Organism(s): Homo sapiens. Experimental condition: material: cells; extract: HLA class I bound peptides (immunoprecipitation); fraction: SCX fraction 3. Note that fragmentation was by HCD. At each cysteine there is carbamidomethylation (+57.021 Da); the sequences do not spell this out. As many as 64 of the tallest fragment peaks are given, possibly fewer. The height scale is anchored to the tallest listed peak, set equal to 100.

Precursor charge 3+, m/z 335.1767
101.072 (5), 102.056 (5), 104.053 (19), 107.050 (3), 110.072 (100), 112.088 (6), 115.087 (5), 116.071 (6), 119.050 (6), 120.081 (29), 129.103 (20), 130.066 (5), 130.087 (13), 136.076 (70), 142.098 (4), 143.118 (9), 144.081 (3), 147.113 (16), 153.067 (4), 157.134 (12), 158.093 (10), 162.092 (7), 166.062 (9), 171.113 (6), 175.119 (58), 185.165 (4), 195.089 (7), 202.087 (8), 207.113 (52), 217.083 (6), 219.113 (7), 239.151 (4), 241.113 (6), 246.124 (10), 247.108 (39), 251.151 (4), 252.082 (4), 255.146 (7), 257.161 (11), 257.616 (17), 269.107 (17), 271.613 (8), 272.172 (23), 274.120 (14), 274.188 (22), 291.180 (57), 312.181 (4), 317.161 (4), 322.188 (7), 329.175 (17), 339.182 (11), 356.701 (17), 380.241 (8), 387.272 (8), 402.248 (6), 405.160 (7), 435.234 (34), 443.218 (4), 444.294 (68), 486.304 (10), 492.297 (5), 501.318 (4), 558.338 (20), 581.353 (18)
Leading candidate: QYMHGIVR (firm)
Theoretical neutral mass: 1002.5069 Da | Share of listed intensity explained: 56% | Backbone bonds with an ion: 6 of 7 | Species: Homo sapiens | Residues whose order the peaks leave open: Q1-Y2
Peak identities: a1 = 101.072, Imm-M = 104.053, Imm-H = 110.072, Imm-R-NH3 = 112.088, Imm-Y = 136.076, int GI-CO = 143.118, y1-NH3 = 158.093, int GI = 171.113, y1 = 175.119, int HG = 195.089, int MH-CO = 241.113, y2-NH3 = 257.161, int MH = 269.107, b4-H2O 2+ = 271.613, b2-H2O = 274.120, y2 = 274.188, y5 2+ = 291.180, precursor-H2O 3+ = 329.175, y6 2+ = 356.701, y3 = 387.272, b3-H2O = 405.160, y4 = 444.294, y5 = 581.353